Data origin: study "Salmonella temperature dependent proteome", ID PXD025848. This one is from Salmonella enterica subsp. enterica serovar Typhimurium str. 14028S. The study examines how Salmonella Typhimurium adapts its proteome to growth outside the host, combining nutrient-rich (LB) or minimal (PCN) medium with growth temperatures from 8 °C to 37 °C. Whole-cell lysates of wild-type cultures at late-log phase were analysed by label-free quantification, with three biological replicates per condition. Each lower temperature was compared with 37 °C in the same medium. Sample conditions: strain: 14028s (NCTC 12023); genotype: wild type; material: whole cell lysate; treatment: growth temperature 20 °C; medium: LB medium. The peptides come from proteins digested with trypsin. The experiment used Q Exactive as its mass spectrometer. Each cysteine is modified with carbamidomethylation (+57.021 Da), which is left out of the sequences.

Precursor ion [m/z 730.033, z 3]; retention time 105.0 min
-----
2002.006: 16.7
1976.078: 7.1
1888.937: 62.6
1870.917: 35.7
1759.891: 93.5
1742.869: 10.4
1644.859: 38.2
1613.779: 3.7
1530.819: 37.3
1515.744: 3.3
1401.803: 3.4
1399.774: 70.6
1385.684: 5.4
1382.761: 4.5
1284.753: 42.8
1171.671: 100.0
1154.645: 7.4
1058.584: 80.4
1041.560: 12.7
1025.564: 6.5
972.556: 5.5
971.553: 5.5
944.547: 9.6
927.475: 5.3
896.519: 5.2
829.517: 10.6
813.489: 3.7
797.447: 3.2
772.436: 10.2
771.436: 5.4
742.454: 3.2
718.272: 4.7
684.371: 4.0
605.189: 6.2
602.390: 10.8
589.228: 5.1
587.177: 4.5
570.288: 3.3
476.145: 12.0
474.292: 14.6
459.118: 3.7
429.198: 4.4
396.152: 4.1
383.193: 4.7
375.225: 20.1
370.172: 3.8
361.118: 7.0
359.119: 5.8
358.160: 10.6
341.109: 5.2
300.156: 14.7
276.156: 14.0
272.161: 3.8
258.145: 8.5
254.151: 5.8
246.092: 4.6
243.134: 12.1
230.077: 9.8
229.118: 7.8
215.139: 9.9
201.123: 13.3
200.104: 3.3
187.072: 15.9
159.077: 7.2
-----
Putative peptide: ADLEDNMDILNDNLKVVEK, 99%
Calculated mass: 2187.0729 Da
Explained intensity: 87%
Cleavages seen: 15 of 18
Precursor neutral mass: 2187.077 Da
Assigned peaks: a2 (159.077), b2 (187.072), internal DL-CO (201.123), internal LE-CO (215.139), internal DL (229.118), internal DN (230.077), internal LE (243.134), internal NM (246.092), y2-H2O (258.145), a3 (272.161), y2 (276.156), b3 (300.156), internal EDN-H2O (341.109), internal DLE (358.160), internal EDN (359.119), internal DNM (361.118), y3 (375.225), b4 (429.198), y4 (474.292), internal DNMD (476.145), y5 (602.390), y7 (829.517), y8 (944.547), y9-NH3 (1041.560), y9 (1058.584), y10-NH3 (1154.645), y10 (1171.671), y11 (1284.753), y12-NH3 (1382.761), y12 (1399.774), y13 (1530.819), y14 (1644.859), y15-NH3 (1742.869), y15 (1759.891), y16-H2O (1870.917), y16 (1888.937), y17 (2002.006)